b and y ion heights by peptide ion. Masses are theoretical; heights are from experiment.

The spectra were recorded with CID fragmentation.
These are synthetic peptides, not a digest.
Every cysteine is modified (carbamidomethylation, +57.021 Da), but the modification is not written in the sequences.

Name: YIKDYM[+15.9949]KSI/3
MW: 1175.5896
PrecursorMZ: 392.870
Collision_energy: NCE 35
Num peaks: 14
132.102 1 y1
219.134 2 y2
260.642 1 b4 2+
277.155 11 b2
329.167 7 y5 2+
347.229 3 y3
386.681 3 y6 2+
450.728 100 y7 2+
479.739 3 b7 2+
494.264 3 y4
507.270 61 y8 2+
520.277 3 b4
523.255 5 b8 2+
772.355 2 y6

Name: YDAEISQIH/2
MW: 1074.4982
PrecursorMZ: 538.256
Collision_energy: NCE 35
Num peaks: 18
156.077 2 y1
242.629 2 y4 2+
269.161 7 y2
279.098 46 b2
350.135 16 b3
397.219 9 y3
399.211 5 y7 2+
456.725 2 y8 2+
479.177 33 b4
484.251 100 y4
592.261 31 b5
597.336 71 y5
679.293 5 b6
726.378 28 y6
797.415 70 y7
807.352 4 b7
912.442 8 y8
920.436 5 b8

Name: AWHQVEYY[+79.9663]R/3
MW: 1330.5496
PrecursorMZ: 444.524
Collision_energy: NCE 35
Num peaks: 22
175.119 13 y1
198.095 2 b3 2+
258.124 11 b2
262.124 16 b4 2+
291.110 19 y3 2+
311.658 10 b5 2+
355.631 9 y4 2+
376.180 45 b6 2+
395.183 9 b3
405.165 24 y5 2+
418.149 51 y2
457.711 3 b7 2+
469.194 4 y6 2+
523.241 9 b4
537.724 38 y7 2+
579.226 5 b8 2+
581.212 100 y3
622.310 29 b5
630.763 33 y8 2+
710.255 12 y4
751.352 10 b6
809.323 3 y5

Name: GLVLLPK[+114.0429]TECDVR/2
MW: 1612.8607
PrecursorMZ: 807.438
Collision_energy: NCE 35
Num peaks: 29
270.181 7 b3
274.187 6 y2
383.265 14 b4
389.214 2 y3
468.797 13 b8 2+
496.349 15 b5
511.240 2 y7 2+
533.319 2 b9 2+
549.245 3 y4
559.767 25 y8 2+
593.402 5 b6
613.334 5 b10 2+
616.309 21 y9 2+
670.848 2 b11 2+
672.851 12 y10 2+
678.288 5 y5
720.382 3 b12 2+
722.385 8 y11 2+
779.335 14 y6
835.540 2 b7
936.588 3 b8
1021.473 2 y7
1065.630 3 b9
1118.526 100 y8
1225.661 1 b10
1231.610 12 y9
1340.688 4 b11
1344.694 2 y10
1439.756 2 b12

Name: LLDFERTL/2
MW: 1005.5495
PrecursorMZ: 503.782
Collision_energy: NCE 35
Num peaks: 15
227.175 27 b2
233.150 3 y2
342.202 14 b3
389.251 7 y3
390.698 3 y6 2+
438.235 7 b7 2+
447.240 4 y7 2+
489.271 4 b4
518.293 13 y4
618.313 3 b5
665.362 20 y5
774.414 4 b6
780.389 100 y6
875.462 5 b7
893.473 5 y7

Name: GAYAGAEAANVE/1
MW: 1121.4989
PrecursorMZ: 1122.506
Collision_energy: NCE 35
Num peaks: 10
491.225 1 b6
620.267 6 b7
632.289 1 y6
691.305 8 b8
760.347 3 y8
762.342 14 b9
831.384 6 y9
876.385 14 b10
975.453 100 b11
994.448 2 y10

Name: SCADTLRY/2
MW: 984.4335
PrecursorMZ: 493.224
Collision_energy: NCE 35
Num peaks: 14
182.081 5 y1
248.070 39 b2
319.107 13 b3
338.182 12 y2
402.687 39 b7 2+
434.134 8 b4
449.708 11 y7 2+
451.266 10 y3
535.182 4 b5
552.314 15 y4
648.266 3 b6
667.341 40 y5
738.378 100 y6
804.367 15 b7

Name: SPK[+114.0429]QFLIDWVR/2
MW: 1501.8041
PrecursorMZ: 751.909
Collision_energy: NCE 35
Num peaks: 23
274.187 4 y2
344.692 1 y5 2+
408.224 2 b6 2+
427.230 26 b3
460.267 42 y3
538.798 2 y8 2+
555.289 12 b4
575.294 58 y4
615.319 3 b9 2+
659.867 100 y9 2+
664.854 2 b10 2+
688.378 34 y5
702.357 16 b5
708.393 35 y10 2+
801.462 35 y6
815.441 15 b6
928.525 28 b7
948.530 54 y7
1043.552 18 b8
1076.589 45 y8
1229.631 4 b9
1318.727 7 y9
1328.700 10 b10